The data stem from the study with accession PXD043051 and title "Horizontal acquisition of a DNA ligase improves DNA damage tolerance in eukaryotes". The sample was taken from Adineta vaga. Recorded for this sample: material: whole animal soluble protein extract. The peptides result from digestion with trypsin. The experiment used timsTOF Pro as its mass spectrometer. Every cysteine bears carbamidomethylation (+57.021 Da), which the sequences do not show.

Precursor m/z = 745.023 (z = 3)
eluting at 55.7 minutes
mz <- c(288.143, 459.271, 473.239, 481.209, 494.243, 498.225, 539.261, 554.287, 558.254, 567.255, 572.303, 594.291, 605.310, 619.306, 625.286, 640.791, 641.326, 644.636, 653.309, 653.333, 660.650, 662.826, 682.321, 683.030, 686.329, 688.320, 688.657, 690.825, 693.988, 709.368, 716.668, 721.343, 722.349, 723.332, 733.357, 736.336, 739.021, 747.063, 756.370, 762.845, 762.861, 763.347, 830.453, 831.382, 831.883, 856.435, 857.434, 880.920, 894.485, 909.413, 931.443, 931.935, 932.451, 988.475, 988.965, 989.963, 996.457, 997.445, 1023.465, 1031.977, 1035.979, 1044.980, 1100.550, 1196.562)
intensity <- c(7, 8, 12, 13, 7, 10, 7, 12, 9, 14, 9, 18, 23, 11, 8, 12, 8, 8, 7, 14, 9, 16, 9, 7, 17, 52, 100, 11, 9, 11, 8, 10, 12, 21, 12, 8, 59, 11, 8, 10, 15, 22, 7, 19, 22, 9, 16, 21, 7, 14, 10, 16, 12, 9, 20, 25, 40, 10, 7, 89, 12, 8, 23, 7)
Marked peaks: none
Best hit: no peptide assigned
Precursor neutral mass: 2232.047 Da